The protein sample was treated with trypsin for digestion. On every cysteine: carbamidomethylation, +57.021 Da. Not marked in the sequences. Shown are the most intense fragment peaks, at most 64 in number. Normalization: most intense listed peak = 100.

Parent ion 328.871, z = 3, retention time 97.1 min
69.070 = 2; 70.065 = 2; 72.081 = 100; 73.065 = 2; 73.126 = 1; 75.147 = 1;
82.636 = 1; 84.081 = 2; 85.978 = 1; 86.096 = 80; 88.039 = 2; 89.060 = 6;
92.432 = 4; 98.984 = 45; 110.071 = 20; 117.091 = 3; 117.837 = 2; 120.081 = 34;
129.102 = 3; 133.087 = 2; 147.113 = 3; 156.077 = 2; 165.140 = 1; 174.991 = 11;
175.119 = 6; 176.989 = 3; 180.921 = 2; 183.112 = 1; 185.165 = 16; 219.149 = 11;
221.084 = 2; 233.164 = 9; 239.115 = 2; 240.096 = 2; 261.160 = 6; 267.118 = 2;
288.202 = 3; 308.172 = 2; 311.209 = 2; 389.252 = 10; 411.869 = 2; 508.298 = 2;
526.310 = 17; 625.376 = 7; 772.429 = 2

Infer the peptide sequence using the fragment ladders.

The uncharged mass of the precursor at m/z 328.871 (3+) is 983.591 Da.

y ions in order from the C-terminus, measured from water plus a proton (19.018):
y1 175.119: +156.101 = R
y2 288.202: +113.083 = L/I
y3 389.252: +101.050 = T
y4 526.310: +137.058 = H
y5 625.376: +99.066 = V
The last y ion falls 359.22 short of MH+, which corresponds to a gap that this step does not resolve

From these steps alone: <359.22>VHTLR. L stands for leucine or isoleucine, which have the same mass.

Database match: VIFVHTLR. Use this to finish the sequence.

359.22 = VIF (calculated 359.221)
Total: 983.592 Da calculated, 983.591 Da from the precursor.

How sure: high
Peak identities: y1 175.119 | y2 288.202 | y3 389.252 | y4 526.310 | y5 625.376 | y4-18 508.298 | a2 185.165 | int. IF-28 233.164 | int. HT 239.115 | int. IF 261.160 | immonium V 72.081 | immonium L/I 86.096 | immonium H 110.071 | immonium F 120.081